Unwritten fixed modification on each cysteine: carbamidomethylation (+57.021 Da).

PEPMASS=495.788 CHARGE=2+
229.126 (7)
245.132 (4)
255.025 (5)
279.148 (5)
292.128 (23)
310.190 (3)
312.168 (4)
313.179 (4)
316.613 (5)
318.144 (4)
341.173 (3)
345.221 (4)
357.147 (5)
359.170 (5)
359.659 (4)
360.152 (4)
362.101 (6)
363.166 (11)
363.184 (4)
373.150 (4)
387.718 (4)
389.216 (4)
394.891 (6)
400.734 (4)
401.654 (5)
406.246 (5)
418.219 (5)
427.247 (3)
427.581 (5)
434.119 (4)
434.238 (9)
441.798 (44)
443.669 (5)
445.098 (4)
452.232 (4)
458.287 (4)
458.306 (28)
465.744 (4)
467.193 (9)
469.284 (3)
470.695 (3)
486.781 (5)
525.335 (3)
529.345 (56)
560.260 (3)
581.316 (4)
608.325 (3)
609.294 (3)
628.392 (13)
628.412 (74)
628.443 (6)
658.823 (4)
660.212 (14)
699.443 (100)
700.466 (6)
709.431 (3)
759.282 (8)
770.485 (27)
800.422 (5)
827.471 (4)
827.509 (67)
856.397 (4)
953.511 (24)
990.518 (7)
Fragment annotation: 229.126 (y(2)-NH3), 292.128 (b(3)), 345.221 (y(3)), 363.166 (b(4)), 458.306 (y(4)), 486.781 (precursor-H2O^2), 529.345 (y(5)), 628.412 (y(6)), 699.443 (y(7)), 770.485 (y(8)), 827.509 (y(9))
Suggested sequence: YGAAVALVAR
Confidence: 99%
Alternatives: none close
Mods: none
Formula: C45H75N13O12
Monoisotopic mass: 989.5658 Da
Intensity explained: 56%
Bond coverage: 7 of 9
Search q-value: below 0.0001
Neutral mass: 989.561 Da
Residues whose order the peaks leave open: V8-R10

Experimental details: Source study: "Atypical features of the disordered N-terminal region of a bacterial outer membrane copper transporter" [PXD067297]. In terms of species, the sample is from Caulobacter vibrioides NA1000. Recorded for this sample: strain: NA1000; medium: PYE. Peptides were produced with trypsin as the protease. These spectra were measured on timsTOF Pro.